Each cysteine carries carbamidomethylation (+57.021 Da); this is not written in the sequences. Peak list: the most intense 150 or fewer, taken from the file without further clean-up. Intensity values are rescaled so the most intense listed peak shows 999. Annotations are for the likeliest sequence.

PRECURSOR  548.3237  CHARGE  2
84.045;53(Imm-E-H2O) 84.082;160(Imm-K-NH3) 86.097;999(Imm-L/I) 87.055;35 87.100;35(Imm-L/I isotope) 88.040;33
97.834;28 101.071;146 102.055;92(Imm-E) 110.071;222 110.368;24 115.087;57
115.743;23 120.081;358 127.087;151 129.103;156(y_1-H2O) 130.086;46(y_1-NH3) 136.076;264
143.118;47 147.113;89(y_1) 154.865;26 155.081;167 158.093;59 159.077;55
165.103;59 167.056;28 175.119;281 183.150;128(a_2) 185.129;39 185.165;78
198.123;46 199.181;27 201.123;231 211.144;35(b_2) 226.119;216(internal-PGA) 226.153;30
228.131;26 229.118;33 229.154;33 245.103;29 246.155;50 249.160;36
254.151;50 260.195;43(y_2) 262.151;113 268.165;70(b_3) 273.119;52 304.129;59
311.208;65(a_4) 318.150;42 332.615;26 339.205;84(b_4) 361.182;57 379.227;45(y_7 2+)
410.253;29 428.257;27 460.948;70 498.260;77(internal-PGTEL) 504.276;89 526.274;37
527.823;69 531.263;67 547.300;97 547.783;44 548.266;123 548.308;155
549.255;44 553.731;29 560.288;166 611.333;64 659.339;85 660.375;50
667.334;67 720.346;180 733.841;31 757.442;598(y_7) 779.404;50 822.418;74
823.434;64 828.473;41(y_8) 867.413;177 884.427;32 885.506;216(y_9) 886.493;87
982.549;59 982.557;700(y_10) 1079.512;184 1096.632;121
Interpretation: LPGAPGTELIK
Confidence: high, 99%
Also possible: n/a
Elemental formula: C50H86N12O15 | Calculated mass: 1094.6336 Da | Mass error: -0.7 ppm | Share of listed intensity explained: 42% | Bonds covered: 6 of 10 | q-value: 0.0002 | Neutral mass: 1094.633 Da | Order taken from the database: P5-L9

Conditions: The sample originates from Pseudomonas aeruginosa BWHPSA046. Sample conditions: strain: PAO1; material: total cell lysate; extract: streptavidin enrichment of desthiobiotin-clicked proteins. Proteolysis: trypsin. MS instrument: Q Exactive Plus. Fragment m/z values are singly charged equivalents where a charge could be assigned, and as recorded otherwise.